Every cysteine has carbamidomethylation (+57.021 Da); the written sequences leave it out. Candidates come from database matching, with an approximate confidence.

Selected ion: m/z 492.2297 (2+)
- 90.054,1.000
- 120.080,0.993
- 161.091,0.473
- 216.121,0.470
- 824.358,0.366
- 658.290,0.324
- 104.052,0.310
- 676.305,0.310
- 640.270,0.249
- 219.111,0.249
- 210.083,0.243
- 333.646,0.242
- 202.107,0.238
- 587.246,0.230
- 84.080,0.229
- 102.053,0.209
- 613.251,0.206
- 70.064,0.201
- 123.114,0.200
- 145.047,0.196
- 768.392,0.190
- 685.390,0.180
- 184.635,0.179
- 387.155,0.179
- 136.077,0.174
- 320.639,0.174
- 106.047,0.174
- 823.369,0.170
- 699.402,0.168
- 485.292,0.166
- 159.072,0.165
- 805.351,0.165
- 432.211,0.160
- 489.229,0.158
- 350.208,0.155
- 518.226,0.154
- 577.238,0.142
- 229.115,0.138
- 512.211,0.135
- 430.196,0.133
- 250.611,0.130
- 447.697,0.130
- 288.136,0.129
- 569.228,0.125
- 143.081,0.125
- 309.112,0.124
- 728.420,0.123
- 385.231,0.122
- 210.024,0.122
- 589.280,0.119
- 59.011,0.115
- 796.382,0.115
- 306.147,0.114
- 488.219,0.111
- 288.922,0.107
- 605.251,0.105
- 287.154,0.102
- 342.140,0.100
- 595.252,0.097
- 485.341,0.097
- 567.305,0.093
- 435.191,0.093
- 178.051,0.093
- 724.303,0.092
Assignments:
y1 +A: 90.054
y2 +A: 161.091
b2 +EV: 229.115
b5 +MGT: 518.226
b6 +S: 605.251
b7 +A: 676.305
b8 +F: 823.369
y2-H2O: 143.081
b3-H2O: 342.140
b6-H2O: 587.246
b7-H2O: 658.290
b8-H2O: 805.351
a1: 102.053
VMG internal: 288.136
M immonium: 104.052
F immonium: 120.080
Peptide: EVMGTSAFAA
Estimated confidence: 0.99
Mods: none
Chemical formula: C42H66N10O15S
Monoisotopic mass: 982.4430 Da
Precursor mass error: +1.9 ppm
Explained intensity: 38%
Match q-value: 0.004
Protein match: Poly(3-hydroxyalkanoate) polymerase subunit PhaE (phaE, I3R9Z3)
Residues: 106-115
Organism: Haloferax mediterranei
Specificity: one end was not made by the enzyme
Order taken from the database: E1-V2, M3-T5

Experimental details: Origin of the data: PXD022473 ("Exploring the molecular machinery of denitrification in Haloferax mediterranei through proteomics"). The sample is from Haloferax mediterranei ATCC 33500. Recorded for this sample: strain: R-4 (ATCC 33500); material: membrane fraction (detergent micelles); genotype: wild type; treatment: anaerobic with 50 mM nitrate (denitrifying); time: 6 days anaerobic incubation; medium: 20% salt water with 0.5% yeast extract; extract: Triton X-100 solubilised membrane proteins; method: reversed-phase peptide LC, positive ESI QTOF, Auto MS/MS. Enzyme used for proteolysis: trypsin. Fragmentation: CID.